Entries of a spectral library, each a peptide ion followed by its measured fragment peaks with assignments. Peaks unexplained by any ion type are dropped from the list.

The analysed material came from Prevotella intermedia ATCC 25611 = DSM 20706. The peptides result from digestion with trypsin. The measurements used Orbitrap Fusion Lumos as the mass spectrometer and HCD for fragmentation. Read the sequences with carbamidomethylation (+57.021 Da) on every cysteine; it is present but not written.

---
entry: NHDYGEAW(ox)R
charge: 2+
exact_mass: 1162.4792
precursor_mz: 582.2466
masses: [110.07,136.08,175.12,224.11,235.08,252.11,253.09,349.13,350.11,359.18,360.17,367.14,377.19,448.23,513.17,516.22,525.23,573.73,577.27,634.29,716.27,770.28,779.34,787.30,797.36,894.37,912.38]
heights: [19,5,17,10,47,67,10,6,21,26,3,21,3,15,5,9,29,24,4,31,3,4,3,6,69,5,100]
annotation: ["H immonium","Y immonium","y1","a2","b2-NH3","b2","HD internal","b3-H2O","b3-NH3","y2-H2O","y2-NH3","b3","y2","y3","b4-NH3","y8-H2O^2","y8^2","precursor-NH3^2","y4","y5","b6","b7-NH3","y6-H2O","b7","y6","y7-H2O","y7"]
Confidence: 0.90